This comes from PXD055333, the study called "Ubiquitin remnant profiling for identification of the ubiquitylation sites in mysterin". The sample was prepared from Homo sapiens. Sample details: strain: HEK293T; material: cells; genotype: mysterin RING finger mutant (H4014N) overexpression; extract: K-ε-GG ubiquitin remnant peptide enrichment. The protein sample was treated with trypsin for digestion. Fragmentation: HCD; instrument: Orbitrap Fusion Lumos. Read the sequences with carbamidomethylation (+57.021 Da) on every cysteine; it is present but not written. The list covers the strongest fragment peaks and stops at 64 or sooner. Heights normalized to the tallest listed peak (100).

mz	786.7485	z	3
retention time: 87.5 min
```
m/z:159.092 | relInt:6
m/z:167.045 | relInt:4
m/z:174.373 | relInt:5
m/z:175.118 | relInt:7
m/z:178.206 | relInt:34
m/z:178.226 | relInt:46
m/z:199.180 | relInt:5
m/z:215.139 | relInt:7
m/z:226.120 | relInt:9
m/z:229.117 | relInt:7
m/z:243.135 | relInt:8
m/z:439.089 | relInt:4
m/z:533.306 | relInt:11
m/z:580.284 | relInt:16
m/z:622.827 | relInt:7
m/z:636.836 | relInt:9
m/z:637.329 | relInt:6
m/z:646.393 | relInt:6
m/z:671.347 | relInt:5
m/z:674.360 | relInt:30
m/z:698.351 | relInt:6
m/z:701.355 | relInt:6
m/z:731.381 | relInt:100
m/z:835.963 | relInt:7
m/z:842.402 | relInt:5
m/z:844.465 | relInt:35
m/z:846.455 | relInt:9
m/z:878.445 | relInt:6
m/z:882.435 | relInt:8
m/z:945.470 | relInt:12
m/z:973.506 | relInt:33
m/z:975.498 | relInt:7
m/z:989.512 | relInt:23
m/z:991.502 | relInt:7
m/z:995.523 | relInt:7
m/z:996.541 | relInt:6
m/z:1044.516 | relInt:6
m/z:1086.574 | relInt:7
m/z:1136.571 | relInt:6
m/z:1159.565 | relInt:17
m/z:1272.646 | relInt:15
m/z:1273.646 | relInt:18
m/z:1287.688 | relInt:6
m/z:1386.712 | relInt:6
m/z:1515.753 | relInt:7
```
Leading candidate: LPTK(gg)DFEVDLLEIGGSQNLR, probability 90%
Modified residues: a diglycine remnant of ubiquitin on K4 | Molecular formula: C103H168N28O35 | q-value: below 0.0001 | Species: Homo sapiens | Order taken from the database: L1-E7, V8-D9, G15-L19
Labelled peaks: 175.118 y1, 215.139 internal-LE-CO, 229.117 internal-EV, 243.135 internal-LE, 580.284 b9²⁺, 636.836 b10²⁺, 674.360 y6, 731.381 y7, 844.465 y8, 945.470 b7, 973.506 y9, 1159.565 b9, 1272.646 b10, 1273.646 b10 M+1